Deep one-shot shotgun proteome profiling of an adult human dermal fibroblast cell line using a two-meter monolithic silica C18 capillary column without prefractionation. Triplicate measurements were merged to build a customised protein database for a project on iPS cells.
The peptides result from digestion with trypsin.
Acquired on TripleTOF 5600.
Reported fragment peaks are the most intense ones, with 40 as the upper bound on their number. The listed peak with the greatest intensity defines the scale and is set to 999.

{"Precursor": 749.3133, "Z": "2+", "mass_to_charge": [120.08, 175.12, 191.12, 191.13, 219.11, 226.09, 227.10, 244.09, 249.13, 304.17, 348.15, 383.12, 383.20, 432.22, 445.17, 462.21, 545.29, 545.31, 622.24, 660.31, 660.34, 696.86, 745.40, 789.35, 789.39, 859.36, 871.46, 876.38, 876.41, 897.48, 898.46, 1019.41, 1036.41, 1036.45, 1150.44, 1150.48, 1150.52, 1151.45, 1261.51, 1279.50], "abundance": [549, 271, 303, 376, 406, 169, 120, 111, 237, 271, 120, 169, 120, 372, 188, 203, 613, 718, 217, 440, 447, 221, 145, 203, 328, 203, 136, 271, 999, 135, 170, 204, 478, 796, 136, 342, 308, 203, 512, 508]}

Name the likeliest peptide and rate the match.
{"AFENC[Carbamidomethyl]SEDLQER": "almost certain, 99%"}

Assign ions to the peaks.
  120.08 Imm-F
  175.12 y(1)+
  191.12 a(2)+
  219.11 b(2)+
  304.17 y(2)+
  432.22 y(3)+
  445.17 b(4)-NH3+
  462.21 b(4)+
  545.31 y(4)+
  622.24 b(5)+
  660.34 y(5)+
  789.39 y(6)+
  876.41 y(7)+
  1019.41 y(8)-NH3+
  1036.45 y(8)+
  1150.48 y(9)+
  1261.51 y(10)-H2O+
  1279.50 y(10)+

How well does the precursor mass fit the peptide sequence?
Error -5.4 ppm vs. calculated m/z 749.3174.

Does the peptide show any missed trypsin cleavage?
Missed sites: 0.

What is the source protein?
Carbonyl reductase [NADPH] 3 (CBR3, O75828), residues 146 to 157.